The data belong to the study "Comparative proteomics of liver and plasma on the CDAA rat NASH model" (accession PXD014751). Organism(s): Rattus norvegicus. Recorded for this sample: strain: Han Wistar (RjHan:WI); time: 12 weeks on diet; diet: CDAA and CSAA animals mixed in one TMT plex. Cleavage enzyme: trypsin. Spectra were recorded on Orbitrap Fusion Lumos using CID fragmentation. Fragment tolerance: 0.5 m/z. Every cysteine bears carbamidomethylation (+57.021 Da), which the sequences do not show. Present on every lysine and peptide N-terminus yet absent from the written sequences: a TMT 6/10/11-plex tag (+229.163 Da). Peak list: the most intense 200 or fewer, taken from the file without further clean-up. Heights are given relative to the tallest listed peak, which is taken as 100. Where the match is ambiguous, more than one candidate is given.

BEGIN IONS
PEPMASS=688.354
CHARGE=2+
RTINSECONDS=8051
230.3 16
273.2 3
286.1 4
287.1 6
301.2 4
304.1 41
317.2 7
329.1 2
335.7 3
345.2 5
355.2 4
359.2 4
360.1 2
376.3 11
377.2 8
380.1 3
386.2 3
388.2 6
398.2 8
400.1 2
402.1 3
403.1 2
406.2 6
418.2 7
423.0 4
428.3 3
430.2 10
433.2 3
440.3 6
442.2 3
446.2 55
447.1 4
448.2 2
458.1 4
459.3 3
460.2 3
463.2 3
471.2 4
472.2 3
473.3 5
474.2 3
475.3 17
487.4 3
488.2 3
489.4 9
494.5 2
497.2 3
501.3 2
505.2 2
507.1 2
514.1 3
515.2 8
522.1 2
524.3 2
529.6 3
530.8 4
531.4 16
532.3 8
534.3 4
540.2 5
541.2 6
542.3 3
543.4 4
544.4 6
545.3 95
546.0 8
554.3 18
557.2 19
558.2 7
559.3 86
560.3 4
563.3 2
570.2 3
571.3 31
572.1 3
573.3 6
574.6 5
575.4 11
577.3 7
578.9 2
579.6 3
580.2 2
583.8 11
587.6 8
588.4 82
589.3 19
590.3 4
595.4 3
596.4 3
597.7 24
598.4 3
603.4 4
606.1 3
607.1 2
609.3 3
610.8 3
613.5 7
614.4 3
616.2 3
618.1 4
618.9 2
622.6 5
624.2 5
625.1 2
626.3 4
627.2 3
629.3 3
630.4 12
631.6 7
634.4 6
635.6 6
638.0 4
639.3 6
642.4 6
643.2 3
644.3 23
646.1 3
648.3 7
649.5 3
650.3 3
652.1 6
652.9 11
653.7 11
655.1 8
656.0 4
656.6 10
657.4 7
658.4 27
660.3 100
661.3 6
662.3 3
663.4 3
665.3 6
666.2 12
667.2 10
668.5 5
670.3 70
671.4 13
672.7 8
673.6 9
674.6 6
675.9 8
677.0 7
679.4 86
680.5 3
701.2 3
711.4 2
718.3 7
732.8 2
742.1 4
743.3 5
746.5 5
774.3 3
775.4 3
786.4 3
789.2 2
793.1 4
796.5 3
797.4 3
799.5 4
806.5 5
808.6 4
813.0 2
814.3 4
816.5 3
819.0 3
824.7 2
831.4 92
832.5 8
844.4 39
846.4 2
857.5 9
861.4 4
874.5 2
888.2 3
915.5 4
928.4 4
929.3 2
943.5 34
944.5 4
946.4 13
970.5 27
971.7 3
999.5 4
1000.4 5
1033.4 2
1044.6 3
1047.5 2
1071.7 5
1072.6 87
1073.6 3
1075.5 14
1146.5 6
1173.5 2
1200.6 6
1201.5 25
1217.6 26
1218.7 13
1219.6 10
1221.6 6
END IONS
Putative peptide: AEDLWVEER
Assignment confidence: 0.99
Molecular formula: C58[13C]4H95N14[15N]O20 | Matched intensity: 30% | Measured neutral mass: 1374.693 Da | Stretches of unproven order: none
Fragment matches: 545.3 [b3], 831.4 [y6], 1072.6 [b7], 679.4 [p-H2O²⁺], 304.1 [y2], 844.4 [b5], 943.5 [b6], 658.4 [b4], 1201.5 [b8], 1075.5 [y8], 946.4 [y7], 430.2 [b2], 532.3 [y4], 832.5 [y6+i], 944.5 [b6+i], 301.2 [b1], 433.2 [y3], 1073.6 [b7+i], 273.2 [a1]